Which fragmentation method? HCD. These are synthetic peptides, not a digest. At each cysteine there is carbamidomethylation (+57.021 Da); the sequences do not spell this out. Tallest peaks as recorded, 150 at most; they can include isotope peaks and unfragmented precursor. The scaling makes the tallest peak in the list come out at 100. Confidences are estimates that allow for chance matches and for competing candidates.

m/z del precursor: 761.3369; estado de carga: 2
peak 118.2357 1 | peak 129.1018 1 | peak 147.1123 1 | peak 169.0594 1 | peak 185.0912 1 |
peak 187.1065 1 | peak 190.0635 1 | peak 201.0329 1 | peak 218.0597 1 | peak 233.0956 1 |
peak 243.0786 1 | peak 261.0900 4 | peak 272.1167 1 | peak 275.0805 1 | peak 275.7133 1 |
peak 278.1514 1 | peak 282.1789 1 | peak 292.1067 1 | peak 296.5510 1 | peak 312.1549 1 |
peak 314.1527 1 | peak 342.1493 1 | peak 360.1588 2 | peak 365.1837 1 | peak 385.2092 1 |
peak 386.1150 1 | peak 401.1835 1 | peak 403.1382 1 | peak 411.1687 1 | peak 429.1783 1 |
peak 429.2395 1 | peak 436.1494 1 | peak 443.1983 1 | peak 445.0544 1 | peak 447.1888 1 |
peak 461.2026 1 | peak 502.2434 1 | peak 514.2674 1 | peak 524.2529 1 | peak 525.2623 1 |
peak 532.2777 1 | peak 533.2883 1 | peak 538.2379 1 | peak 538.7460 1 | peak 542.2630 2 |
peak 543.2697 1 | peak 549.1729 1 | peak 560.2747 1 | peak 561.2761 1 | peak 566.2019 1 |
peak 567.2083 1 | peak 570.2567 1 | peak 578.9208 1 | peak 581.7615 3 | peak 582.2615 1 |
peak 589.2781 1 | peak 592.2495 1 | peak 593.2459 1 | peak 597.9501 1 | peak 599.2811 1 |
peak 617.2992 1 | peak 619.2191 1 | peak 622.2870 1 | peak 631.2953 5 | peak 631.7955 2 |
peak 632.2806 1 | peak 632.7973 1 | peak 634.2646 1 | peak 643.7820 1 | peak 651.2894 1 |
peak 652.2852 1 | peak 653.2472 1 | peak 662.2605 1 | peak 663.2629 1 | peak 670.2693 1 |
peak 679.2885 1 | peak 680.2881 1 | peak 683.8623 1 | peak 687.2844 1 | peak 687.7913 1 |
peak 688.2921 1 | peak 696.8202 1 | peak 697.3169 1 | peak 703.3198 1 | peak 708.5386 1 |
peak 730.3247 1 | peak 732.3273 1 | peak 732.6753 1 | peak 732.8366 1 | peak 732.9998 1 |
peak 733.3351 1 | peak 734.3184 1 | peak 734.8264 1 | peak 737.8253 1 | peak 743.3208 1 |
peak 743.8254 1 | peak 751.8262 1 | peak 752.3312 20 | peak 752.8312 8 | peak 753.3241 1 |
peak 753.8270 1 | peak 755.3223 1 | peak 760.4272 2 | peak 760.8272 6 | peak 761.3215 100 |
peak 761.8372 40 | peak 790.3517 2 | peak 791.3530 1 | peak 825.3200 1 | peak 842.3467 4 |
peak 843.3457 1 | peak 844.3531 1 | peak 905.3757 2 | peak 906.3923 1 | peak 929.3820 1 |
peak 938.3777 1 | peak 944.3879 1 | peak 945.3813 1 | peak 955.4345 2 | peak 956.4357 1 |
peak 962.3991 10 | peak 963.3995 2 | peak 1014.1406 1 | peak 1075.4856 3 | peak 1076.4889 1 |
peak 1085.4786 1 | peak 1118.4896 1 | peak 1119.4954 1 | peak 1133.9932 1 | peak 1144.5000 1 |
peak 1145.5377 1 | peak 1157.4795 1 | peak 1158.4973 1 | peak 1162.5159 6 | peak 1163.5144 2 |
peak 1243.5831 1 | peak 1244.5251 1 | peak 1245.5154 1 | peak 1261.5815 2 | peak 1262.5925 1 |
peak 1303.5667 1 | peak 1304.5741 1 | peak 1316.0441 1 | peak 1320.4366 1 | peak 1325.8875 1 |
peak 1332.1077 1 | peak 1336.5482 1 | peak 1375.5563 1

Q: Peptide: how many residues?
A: 14 residues.

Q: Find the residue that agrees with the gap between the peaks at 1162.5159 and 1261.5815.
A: A difference of 99.0656 is observed; it matches valine (V), residue mass 99.0684.

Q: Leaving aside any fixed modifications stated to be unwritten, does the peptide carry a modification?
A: No, none to report.

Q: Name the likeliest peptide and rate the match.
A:
1. EMVSLGDSNSHSMK - confident

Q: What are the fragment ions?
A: y1-H2O+ (129.1018) | y1+ (147.1123) | internal VS (187.1065) | a2+ (233.0956) | b2-H2O+ (243.0786) | b2+ (261.0900) | y2+ (278.1514) | b3-H2O+ (342.1493) | b3+ (360.1588) | y3+ (365.1837) | b4-H2O+ (429.1783) | b4+ (447.1888) | y4+ (502.2434) | a5+ (532.2777) | y10++ (538.2379) | b5-H2O+ (542.2630) | b5-H2O+ isotope (543.2697) | b5+ (560.2747) | b5+ isotope (561.2761) | y11++ (581.7615) | y11++ isotope (582.2615) | y5+ (589.2781) | b6-H2O+ (599.2811) | b6+ (617.2992) | y12-H2O++ (622.2870) | y12++ (631.2953) | y12++ isotope (631.7955) | b13-H2O++ (679.2885) | y13++ (696.8202) | y13++ isotope (697.3169) | y6+ (703.3198) | b7+ (732.3273) | precursor-H2O++ (752.3312) | precursor-H2O++ isotope (752.8312) | y7+ (790.3517) | y7+ isotope (791.3530) | y8+ (905.3757) | y9-H2O+ (944.3879) | y9+ (962.3991) | y9+ isotope (963.3995) | y10+ (1075.4856) | y10+ isotope (1076.4889) | y11-H2O+ (1144.5000) | b11+ (1157.4795) | y11+ (1162.5159) | y11+ isotope (1163.5144) | y12-H2O+ (1243.5831) | b12+ (1244.5251) | y12+ (1261.5815) | y12+ isotope (1262.5925) | b13+ (1375.5563)

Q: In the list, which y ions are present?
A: y1, y2, y3, y4, y5, y6, y7, y8, y9, y10, y11, y12 and y13.

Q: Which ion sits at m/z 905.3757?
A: m/z: 905.3757 | Ion: y8+ | Description: the last 8 residues (DSNSHSMK), charge 1+